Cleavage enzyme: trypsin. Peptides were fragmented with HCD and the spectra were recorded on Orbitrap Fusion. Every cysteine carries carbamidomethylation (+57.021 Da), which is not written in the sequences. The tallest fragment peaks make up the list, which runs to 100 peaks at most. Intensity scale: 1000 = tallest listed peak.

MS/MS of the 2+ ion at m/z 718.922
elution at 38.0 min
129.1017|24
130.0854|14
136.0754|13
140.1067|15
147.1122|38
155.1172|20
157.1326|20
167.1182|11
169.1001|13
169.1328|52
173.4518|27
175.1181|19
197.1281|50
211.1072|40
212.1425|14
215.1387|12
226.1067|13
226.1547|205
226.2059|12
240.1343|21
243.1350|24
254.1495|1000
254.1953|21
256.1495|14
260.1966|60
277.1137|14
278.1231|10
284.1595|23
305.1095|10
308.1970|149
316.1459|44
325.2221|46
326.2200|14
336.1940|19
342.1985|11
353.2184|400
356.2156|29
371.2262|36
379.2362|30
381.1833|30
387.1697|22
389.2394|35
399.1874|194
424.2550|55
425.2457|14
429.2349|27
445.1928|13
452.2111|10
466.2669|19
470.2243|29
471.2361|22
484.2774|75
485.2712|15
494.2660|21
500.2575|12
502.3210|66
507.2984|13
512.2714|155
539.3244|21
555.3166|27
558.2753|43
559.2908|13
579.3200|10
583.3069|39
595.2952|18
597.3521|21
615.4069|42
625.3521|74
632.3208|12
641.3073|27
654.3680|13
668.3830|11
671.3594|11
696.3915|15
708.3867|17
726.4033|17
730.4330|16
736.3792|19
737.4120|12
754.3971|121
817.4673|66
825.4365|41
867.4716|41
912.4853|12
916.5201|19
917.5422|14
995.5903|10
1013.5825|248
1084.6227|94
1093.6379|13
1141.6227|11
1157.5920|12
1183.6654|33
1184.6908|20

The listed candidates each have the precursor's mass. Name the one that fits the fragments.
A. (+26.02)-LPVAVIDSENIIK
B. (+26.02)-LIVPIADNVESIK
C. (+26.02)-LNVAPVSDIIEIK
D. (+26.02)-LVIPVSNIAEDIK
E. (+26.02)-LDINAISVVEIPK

The answer is C, (+26.02)-LNVAPVSDIIEIK.

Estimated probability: 90%
Assignments: {"254.1495": "b2", "353.2184": "b3", "1013.5825": "y9", "226.1547": "a2", "399.1874": "internal PVSD", "512.2714": "internal PVSDI", "1084.6227": "y10", "625.3521": "internal PVSDII", "502.3210": "y4", "817.4673": "y7", "260.1966": "y2", "424.2550": "b4", "169.1328": "internal PV-CO", "197.1281": "internal PV", "325.2221": "a3", "615.4069": "y5", "147.1122": "y1", "371.2262": "y3-H2O", "389.2394": "y3", "356.2156": "internal IIE", "429.2349": "internal SDII", "243.1350": "internal IE", "129.1017": "y1-H2O", "284.1595": "internal PVS", "336.1940": "b3-NH3", "730.4330": "y6", "140.1067": "b1", "130.0854": "y1-NH3", "507.2984": "y9 2+", "215.1387": "internal IE-CO"}